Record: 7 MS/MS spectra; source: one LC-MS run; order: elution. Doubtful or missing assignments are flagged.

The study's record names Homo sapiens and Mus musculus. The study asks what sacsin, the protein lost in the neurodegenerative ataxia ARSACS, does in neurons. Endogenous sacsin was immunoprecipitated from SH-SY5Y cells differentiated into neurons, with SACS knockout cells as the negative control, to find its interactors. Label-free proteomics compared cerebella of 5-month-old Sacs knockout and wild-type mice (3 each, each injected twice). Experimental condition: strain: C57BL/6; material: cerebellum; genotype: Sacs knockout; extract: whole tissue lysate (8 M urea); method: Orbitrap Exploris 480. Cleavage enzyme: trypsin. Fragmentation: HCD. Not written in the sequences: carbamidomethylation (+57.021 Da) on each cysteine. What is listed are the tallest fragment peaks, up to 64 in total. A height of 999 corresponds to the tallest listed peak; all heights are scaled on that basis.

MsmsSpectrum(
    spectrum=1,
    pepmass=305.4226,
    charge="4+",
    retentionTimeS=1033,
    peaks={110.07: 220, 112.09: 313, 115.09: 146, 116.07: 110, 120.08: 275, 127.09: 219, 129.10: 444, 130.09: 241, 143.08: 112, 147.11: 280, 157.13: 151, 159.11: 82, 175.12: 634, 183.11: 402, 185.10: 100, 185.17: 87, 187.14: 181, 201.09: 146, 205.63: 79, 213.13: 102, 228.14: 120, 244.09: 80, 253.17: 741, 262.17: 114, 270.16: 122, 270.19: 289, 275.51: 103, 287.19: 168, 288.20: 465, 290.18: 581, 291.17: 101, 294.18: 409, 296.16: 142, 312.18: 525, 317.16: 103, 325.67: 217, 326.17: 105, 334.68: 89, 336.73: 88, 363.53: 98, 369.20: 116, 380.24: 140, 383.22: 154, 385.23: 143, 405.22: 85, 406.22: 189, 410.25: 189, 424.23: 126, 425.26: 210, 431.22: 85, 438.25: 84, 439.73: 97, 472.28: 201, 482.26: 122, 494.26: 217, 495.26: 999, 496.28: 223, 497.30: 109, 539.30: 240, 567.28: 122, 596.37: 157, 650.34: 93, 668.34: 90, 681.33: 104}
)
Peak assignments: nothing assigned
Peptide: unassigned

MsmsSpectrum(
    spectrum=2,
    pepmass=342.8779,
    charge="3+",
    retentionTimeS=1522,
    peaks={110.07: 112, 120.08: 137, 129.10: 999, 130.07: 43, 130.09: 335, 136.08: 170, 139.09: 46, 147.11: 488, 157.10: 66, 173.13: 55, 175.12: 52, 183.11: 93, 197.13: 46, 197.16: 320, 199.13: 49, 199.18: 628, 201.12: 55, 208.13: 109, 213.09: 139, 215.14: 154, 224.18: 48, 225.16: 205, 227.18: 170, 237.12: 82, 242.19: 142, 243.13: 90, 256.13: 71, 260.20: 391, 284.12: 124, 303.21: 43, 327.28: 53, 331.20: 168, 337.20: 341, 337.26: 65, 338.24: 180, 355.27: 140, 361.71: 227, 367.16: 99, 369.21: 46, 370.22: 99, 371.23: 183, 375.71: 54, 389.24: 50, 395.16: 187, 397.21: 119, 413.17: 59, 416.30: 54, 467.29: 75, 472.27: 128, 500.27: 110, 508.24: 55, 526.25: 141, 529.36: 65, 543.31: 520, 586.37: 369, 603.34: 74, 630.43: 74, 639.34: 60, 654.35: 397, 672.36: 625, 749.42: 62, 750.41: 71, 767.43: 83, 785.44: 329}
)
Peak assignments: 147.11 -> y1 +K, 260.20 -> y2 +L, 389.24 -> y3 +E, 472.27 -> y4 +T[-18.0106], 543.31 -> y5 +A, 672.36 -> y6 +E, 785.44 -> y7 +L, 242.19 -> b2 +KL, 355.27 -> b3 +L, 767.43 -> b7, 129.10 -> y1-H2O, 130.09 -> y1-NH3, 371.23 -> y3-H2O, 654.35 -> y6-H2O, 224.18 -> b2-H2O, 225.16 -> b2-NH3, 337.26 -> b3-H2O, 338.24 -> b3-NH3, 467.29 -> b4-NH3, 749.42 -> b7-H2O, 750.41 -> b7-NH3, 375.71 -> b7-NH3²⁺, 327.28 -> a3, 337.20 -> prec-NH3³⁺, 199.18 -> internal-LL-CO, 213.09 -> internal-T[-18.0106]E, 215.14 -> internal-LE-CO, 227.18 -> internal-LL, 243.13 -> internal-LE, 284.12 -> internal-EAT[-18.0106], 397.21 -> internal-LEAT[-18.0106], 413.17 -> internal-EAT[-18.0106]E
Peptide: KLLEAT[-18.0106]ELK
Chance of being right: 85%
Close rivals: none found
Theoretical neutral mass: 1025.6121 Da | Mass error: -0.2 ppm | Bonds covered: 7 of 8 | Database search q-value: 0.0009

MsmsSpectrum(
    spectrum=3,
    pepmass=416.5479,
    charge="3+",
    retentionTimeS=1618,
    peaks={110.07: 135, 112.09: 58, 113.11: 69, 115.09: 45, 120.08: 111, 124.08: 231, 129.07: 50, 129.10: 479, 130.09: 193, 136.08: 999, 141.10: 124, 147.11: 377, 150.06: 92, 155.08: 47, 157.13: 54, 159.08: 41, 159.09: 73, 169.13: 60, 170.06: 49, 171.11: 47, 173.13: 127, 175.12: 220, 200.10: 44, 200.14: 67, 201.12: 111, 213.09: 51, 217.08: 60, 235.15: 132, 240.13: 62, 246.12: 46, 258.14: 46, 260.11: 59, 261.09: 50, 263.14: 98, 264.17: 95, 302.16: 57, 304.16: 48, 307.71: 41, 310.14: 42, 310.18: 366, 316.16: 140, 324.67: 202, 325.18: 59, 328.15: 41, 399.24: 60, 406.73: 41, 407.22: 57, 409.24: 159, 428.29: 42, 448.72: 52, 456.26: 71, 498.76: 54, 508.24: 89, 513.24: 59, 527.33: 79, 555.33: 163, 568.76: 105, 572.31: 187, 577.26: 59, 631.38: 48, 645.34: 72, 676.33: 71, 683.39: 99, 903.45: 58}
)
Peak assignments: 147.11 -> y1 +K, 310.18 -> y2 +Y, 409.24 -> y3 +V, 572.31 -> y4 +Y, 903.45 -> y7 +YS[-18.0106]V, 258.14 -> b2 +KE, 508.24 -> b4 +SY, 577.26 -> b5 +S[-18.0106], 676.33 -> b6 +V, 129.10 -> y1-H2O, 130.09 -> y1-NH3, 240.13 -> b2-H2O, 328.15 -> b3-NH3, 136.08 -> imm Y
Peptide: KESYS[-18.0106]VYVYK
Chance of being right: 80%
Close rivals: none found

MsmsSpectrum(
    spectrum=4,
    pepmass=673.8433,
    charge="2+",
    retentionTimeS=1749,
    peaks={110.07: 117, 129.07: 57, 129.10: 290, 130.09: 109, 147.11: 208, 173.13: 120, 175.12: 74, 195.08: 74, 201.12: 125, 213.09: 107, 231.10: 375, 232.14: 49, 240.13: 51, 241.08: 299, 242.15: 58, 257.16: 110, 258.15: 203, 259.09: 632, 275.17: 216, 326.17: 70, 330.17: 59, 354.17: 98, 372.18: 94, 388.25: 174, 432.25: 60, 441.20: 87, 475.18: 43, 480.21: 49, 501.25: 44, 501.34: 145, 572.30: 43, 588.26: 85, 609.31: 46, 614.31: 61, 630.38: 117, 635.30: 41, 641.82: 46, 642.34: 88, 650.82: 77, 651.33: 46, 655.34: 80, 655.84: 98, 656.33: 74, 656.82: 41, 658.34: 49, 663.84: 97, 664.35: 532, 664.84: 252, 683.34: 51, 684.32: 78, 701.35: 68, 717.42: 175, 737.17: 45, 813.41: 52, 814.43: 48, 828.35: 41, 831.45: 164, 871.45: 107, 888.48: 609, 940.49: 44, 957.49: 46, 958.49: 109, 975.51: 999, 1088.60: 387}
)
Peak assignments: 147.11 -> y1 +K, 275.17 -> y2 +Q, 388.25 -> y3 +I, 501.34 -> y4 +L, 630.38 -> y5 +E, 717.42 -> y6 +S, 831.45 -> y7 +N, 888.48 -> y8 +G, 975.51 -> y9 +S, 1088.60 -> y10 +L, 609.31 -> y11²⁺ +E, 259.09 -> b2 +EE, 372.18 -> b3 +L, 129.10 -> y1-H2O, 130.09 -> y1-NH3, 257.16 -> y2-H2O, 258.15 -> y2-NH3, 814.43 -> y7-NH3, 871.45 -> y8-NH3, 957.49 -> y9-H2O, 958.49 -> y9-NH3, 241.08 -> b2-H2O, 354.17 -> b3-H2O, 441.20 -> b4-H2O, 828.35 -> b8-H2O, 231.10 -> a2, 664.84 -> prec-H2O²⁺, 173.13 -> internal-LS-CO, 201.12 -> internal-LS, 242.15 -> internal-IQ, 330.17 -> internal-ELS
Peptide: EELSGNSELIQK
Chance of being right: 99%
Close rivals: none found
Theoretical neutral mass: 1345.6725 Da | Mass error: -0.4 ppm | Bonds covered: 11 of 11 | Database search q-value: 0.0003

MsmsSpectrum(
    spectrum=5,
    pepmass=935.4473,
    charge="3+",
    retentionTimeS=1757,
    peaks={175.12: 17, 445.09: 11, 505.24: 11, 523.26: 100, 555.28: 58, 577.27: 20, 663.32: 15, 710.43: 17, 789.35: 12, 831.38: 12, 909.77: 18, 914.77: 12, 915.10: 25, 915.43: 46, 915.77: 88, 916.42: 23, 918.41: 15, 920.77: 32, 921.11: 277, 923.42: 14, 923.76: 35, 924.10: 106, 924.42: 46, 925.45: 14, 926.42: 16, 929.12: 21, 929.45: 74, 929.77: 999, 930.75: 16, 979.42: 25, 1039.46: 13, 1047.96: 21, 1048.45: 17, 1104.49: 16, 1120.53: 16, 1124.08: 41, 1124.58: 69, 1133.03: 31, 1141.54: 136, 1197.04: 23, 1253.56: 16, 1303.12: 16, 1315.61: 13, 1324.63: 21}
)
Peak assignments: 175.12 -> y1 +R, 523.26 -> y4 +QYG, 577.27 -> y10²⁺, 663.32 -> y12²⁺ +AT, 979.42 -> y19²⁺, 1047.96 -> y20²⁺ +H, 1104.49 -> y21²⁺ +L, 1197.04 -> y23²⁺ +GQ, 1253.56 -> y24²⁺ +L, 1303.12 -> y25²⁺ +V, 710.43 -> b6, 1141.54 -> b22²⁺, 1315.61 -> b25²⁺ +QYG, 1039.46 -> y20-NH3²⁺, 1133.03 -> b22-NH3²⁺, 929.45 -> prec-H2O³⁺, 929.77 -> prec-NH3³⁺
Peptide: [+43.0058]-RVLGQLHGGPSSCSATGTNRSDQYGR
Chance of being right: 30%
Close rivals: none found

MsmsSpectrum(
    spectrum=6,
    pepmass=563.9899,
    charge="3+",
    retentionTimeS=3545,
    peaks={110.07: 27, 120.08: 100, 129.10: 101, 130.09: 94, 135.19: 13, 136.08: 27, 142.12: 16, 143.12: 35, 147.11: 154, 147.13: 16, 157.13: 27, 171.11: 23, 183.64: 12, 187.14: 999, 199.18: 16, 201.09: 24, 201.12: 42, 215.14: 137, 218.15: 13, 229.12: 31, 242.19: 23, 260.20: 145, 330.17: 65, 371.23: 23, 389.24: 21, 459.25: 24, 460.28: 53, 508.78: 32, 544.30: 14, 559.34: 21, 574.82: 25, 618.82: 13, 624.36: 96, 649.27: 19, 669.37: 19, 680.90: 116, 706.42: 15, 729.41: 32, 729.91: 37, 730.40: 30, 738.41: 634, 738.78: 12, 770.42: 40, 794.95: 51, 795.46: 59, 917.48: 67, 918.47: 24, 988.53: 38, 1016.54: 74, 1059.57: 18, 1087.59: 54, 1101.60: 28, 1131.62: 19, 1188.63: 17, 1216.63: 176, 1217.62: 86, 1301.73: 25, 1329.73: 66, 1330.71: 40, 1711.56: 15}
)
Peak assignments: 147.11 -> y1 +K, 260.20 -> y2 +L, 389.24 -> y3 +E, 460.28 -> y4 +A, 559.34 -> y5 +V, 706.42 -> y6 +F, 574.82 -> y10²⁺, 624.36 -> y11²⁺ +V, 680.90 -> y12²⁺ +I, 738.41 -> y13²⁺ +D, 794.95 -> y14²⁺ +L, 215.14 -> b2 +TL, 330.17 -> b3 +D, 1131.62 -> b10, 1301.73 -> b12 +VA, 129.10 -> y1-H2O, 130.09 -> y1-NH3, 242.19 -> y2-H2O, 371.23 -> y3-H2O, 729.41 -> y13-H2O²⁺, 187.14 -> a2, 143.12 -> internal-VA-CO, 171.11 -> internal-VA, 201.09 -> internal-AE, 201.12 -> internal-LD-CO, 229.12 -> internal-LD, 120.08 -> imm F, 729.91 -> y13-H2O²⁺ iso1, 795.46 -> y14²⁺ iso1
Peptide: TLDIVRANTFVAELK
Chance of being right: 99%
Close rivals: none found
Theoretical neutral mass: 1688.9461 Da | Mass error: +1.0 ppm | Bonds covered: 11 of 14 | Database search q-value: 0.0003

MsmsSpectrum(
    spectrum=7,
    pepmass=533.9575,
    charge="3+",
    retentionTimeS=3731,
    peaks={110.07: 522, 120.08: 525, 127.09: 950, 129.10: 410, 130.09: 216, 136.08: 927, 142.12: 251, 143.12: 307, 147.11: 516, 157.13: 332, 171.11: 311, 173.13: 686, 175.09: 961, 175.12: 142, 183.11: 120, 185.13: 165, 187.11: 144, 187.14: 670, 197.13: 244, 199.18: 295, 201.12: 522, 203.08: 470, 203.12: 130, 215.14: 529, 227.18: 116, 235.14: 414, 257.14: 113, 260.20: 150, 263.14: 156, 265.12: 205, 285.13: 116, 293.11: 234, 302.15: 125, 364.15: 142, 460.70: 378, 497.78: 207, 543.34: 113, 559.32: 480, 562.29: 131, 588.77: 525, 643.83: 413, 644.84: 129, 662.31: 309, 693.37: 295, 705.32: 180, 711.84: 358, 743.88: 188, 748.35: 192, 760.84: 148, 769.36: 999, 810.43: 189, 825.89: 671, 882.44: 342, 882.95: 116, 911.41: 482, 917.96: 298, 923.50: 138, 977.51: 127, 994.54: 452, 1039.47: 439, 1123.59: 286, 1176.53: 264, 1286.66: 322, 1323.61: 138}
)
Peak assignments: 147.11 -> y1 +K, 260.20 -> y2 +L, 559.32 -> y4 +PW[+15.9949], 810.43 -> y6 +NH, 923.50 -> y7 +L, 994.54 -> y8 +A, 497.78 -> y8²⁺, 1123.59 -> y9 +E, 562.29 -> y9²⁺, 1286.66 -> y10 +Y, 643.83 -> y10²⁺, 693.37 -> y11²⁺ +V, 743.88 -> y12²⁺ +T, 215.14 -> b2 +IT, 129.10 -> y1-H2O, 130.09 -> y1-NH3, 977.51 -> y8-NH3, 197.13 -> b2-H2O, 662.31 -> b11-NH3²⁺, 187.14 -> a2, 364.15 -> internal-YEA, 110.07 -> imm H, 136.08 -> imm Y
Peptide: ITVYEALNHPW[+15.9949]LK
Chance of being right: 55%
Close rivals: ITVYEALNHP[+15.9949]WLK, 15%
Localization is not certain.